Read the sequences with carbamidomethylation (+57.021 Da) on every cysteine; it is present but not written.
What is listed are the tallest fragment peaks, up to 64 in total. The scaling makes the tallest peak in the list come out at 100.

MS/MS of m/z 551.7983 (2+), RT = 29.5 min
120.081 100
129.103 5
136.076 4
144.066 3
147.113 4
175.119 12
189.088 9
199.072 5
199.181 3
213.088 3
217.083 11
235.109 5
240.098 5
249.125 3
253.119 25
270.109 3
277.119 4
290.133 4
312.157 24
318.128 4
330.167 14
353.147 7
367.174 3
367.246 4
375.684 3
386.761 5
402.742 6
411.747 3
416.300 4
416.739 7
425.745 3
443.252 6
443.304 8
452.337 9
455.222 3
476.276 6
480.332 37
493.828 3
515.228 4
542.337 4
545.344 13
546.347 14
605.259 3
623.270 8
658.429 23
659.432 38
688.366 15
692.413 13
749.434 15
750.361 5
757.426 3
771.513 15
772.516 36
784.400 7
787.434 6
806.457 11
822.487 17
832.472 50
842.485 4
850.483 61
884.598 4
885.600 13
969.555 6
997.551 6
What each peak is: 120.081: Imm-F; 213.088: internal PD; 235.109: y2-H2O; 249.125: internal TF; 253.119: y2; 270.109: internal PDG; 367.246: b3; 416.739: b8-H2O++; 425.745: b8++; 452.337: a4; 480.332: b4; 605.259: y6-H2O; 623.270: y6; 692.413: b6; 749.434: b7; 822.487: a8; 832.472: b8-H2O; 850.483: b8; 969.555: a9; 997.551: b9
Top hit: RPLLPDGTFS (0.99)
Modified residues: none; Chemical formula: C50H79N13O15; Error: +0.2 ppm; Intensity explained: 50%; Bond coverage: 6 of 9; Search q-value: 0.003; Source protein: Histone-lysine N-methyltransferase SETD5 (SETD5, Q9C0A6); Measured neutral mass: 1101.582 Da; Peptide ends: one end was not made by the enzyme; Residues the ladder does not order: R1-L3, P5-D6

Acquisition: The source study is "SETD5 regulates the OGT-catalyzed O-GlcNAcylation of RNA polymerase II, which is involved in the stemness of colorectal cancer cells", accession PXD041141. Derived from Homo sapiens. Experimental condition: strain: HEK293T; material: cells, anti-FLAG immunoprecipitate (SETD5 gel band); genotype: Flag-SETD5 and OGT overexpression; treatment: Thiamet-G (OGA inhibitor); extract: anti-FLAG immunoprecipitation, in-gel tryptic digest. Enzyme: trypsin. Mass spectrometer Orbitrap Fusion Lumos, fragmentation HCD.